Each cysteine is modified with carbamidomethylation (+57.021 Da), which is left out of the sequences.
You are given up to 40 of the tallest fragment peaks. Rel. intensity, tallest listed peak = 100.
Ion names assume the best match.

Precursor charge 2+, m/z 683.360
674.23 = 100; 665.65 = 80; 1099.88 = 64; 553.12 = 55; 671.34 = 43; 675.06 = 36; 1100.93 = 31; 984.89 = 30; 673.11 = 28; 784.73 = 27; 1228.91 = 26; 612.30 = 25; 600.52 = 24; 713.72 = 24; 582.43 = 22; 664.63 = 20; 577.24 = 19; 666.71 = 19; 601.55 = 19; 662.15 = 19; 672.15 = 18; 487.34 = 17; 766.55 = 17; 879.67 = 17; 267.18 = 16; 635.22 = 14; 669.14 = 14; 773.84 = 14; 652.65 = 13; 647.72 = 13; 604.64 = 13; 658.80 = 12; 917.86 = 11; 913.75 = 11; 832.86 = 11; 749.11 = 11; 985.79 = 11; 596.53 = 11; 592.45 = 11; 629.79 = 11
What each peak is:
600.52: y_5+
713.72: y_6+ +L
784.73: y_7+ +A
913.75: y_8+ +E
984.89: y_9+ +A
1099.88: y_10+ +D
1228.91: y_11+ +E
267.18: b_2+ +HE
582.43: b_5+ +DAE
766.55: b_7+ +AL
879.67: b_8+ +L
596.53: b_11++ +AQI
674.23: precursor-H2O++
985.79: y_9+ isotope
1100.93: y_10+ isotope
ID: HEDAEALLAQIR, 0.99
Modifications: none | Theoretical neutral mass: 1364.7048 Da | Matched intensity: 44% | Backbone bonds with an ion: 9 of 11 | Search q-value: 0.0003 | Precursor neutral mass: 1364.705 Da

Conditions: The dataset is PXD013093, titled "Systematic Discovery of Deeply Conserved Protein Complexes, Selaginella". Sample organism: Selaginella moellendorffii. The sample: run type: fraction series; material: green tissue; extract: native protein extract, size exclusion chromatography; fraction: SEC fraction 30. Enzymatic digestion was performed using trypsin. Source instrument: Orbitrap Fusion Lumos. MS2 resolution: low (0.5 m/z tolerance).